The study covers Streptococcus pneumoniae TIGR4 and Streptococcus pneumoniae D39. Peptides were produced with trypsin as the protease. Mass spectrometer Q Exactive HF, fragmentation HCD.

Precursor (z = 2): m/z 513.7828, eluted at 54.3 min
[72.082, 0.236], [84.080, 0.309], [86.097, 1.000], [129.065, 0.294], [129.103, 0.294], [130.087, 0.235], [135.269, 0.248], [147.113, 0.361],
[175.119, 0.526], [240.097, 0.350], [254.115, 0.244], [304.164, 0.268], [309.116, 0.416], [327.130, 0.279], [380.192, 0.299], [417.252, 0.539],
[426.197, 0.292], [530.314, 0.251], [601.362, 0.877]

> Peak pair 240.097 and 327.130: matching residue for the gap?
The two peaks differ by 87.033; this matches serine (S), residue mass 87.032.

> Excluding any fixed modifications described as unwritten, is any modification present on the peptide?
Yes. To report: cyclisation to pyroglutamate on the N-terminus.

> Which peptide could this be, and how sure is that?
(-17.03)-QQSVAIIER 99%

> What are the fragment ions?
175.119 y1, 304.164 y2, 417.252 y3, 601.362 y5, 240.097 b2, 327.130 b3, 426.197 b4, 309.116 b3-H2O, 72.082 imm(V), 86.097 imm(L/I)